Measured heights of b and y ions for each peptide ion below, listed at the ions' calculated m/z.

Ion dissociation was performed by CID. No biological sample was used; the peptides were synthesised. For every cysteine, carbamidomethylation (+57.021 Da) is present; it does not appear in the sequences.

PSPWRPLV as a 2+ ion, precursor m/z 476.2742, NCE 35
185.09 11 b(2)
328.22 2 y(3)
384.23 100 y(6)++
417.73 6 b(7)++
427.75 6 y(7)++
468.22 6 b(4)
484.32 2 y(4)
624.33 2 b(5)
670.40 2 y(5)
767.46 40 y(6)
854.49 3 y(7)

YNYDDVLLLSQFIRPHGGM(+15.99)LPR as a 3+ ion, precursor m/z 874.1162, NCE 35
278.11 9 b(2)
440.73 1 y(8)++
441.18 5 b(3)
518.78 24 y(9)++
556.20 4 b(4)
575.32 9 y(10)++
589.31 2 y(5)
646.33 3 y(6)
648.85 16 y(11)++
671.23 5 b(5)
712.88 19 y(12)++
756.40 85 y(13)++
770.30 10 b(6)
783.39 4 y(7)
812.94 77 y(14)++
880.45 9 y(8)
883.38 3 b(7)
919.48 2 b(15)++
926.02 98 y(16)++
975.56 24 y(17)++
988.01 2 b(16)++
996.47 9 b(8)
1016.52 1 b(17)++
1033.07 29 y(18)++
1036.55 2 y(9)
1045.03 1 b(18)++
1090.59 60 y(19)++
1109.55 8 b(9)
1149.63 1 y(10)
1172.12 100 y(20)++
1175.09 2 b(20)++
1196.58 2 b(10)
1229.14 11 y(21)++
1324.64 1 b(11)
1471.71 1 b(12)
1584.79 2 b(13)

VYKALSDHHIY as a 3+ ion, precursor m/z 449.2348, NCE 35
182.08 27 y(1)
263.14 12 b(2)
285.15 16 y(4)++
288.18 1 b(5)++
295.17 17 y(2)
331.70 1 b(6)++
342.66 2 y(5)++
386.17 10 y(6)++
389.21 7 b(7)++
391.23 2 b(3)
432.22 23 y(3)
457.74 2 b(8)++
462.27 3 b(4)
478.24 18 y(8)++
526.27 93 b(9)++
542.28 100 y(9)++
569.28 68 y(4)
575.36 5 b(5)
582.81 82 b(10)++
623.81 78 y(10)++
662.39 3 b(6)
684.31 5 y(5)
771.34 7 y(6)
777.41 8 b(7)
884.43 3 y(7)
914.47 3 b(8)
955.46 6 y(8)
1051.53 1 b(9)

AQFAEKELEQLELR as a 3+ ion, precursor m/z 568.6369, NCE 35
200.10 7 b(2)
288.20 3 y(2)
347.17 3 b(3)
417.25 7 y(3)
418.21 3 b(4)
459.24 2 b(8)++
523.76 4 b(9)++
530.33 7 y(4)
547.25 1 b(5)
579.33 2 y(9)++
587.79 5 b(10)++
644.33 7 b(11)++
658.39 6 y(5)
679.37 18 y(11)++
708.85 3 b(12)++
752.90 100 y(12)++
787.43 3 y(6)
804.39 1 b(7)
917.47 2 b(8)
1046.52 1 b(9)